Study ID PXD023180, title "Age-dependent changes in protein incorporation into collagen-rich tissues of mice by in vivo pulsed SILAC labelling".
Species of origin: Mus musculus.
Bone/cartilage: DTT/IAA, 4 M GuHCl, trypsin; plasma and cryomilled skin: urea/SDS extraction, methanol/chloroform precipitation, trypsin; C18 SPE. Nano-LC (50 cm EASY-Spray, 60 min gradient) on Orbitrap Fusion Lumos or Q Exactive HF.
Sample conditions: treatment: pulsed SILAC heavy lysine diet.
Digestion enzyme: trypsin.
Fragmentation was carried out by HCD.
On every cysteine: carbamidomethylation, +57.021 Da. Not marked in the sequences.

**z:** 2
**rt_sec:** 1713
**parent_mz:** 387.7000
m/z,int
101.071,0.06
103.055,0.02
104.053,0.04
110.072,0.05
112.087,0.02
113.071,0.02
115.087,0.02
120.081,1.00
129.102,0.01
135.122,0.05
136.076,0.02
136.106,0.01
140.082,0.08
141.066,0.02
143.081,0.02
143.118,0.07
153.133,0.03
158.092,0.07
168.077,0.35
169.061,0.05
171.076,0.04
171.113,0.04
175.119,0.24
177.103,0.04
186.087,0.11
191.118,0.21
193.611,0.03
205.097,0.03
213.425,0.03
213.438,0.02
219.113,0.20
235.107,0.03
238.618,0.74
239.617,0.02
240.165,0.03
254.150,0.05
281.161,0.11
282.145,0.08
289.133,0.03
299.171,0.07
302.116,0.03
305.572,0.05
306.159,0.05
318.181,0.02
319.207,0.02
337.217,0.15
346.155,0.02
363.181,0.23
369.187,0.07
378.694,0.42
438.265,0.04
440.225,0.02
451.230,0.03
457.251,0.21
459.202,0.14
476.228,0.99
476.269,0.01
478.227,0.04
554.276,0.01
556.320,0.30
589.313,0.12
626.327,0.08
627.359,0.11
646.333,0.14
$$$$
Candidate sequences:
* QGLP[Oxidation]GMR - 90%
Chemical formula: C31H55N11O10S
Precursor mass error: +0.0 ppm
Share of listed intensity explained: 58%
Cleavages seen: 6 of 6
Taxon: Mus musculus
Precursor neutral mass: 773.385 Da
Residues whose order the peaks leave open: none
Peak annotations:
m/z 101.071: a1
m/z 104.053: M immonium
m/z 112.087: R-NH3 immonium
m/z 143.081: int(P[Oxidation]G-CO)
m/z 143.118: int(GL-CO)
m/z 158.092: a2
m/z 168.077: b2-H2O
m/z 169.061: b2-NH3
m/z 171.076: int(P[Oxidation]G)
m/z 171.113: int(GL)
m/z 175.119: y1
m/z 186.087: b2
m/z 238.618: y4(2+)
m/z 281.161: b3-H2O
m/z 282.145: b3-NH3
m/z 289.133: y2-NH3
m/z 299.171: b3
m/z 302.116: int(P[Oxidation]GM)
m/z 306.159: y2
m/z 346.155: y3-NH3
m/z 363.181: y3
m/z 378.694: parent-H2O(2+)
m/z 451.230: b5-H2O
m/z 459.202: y4-NH3
m/z 476.228: y4
m/z 589.313: y5
m/z 646.333: y6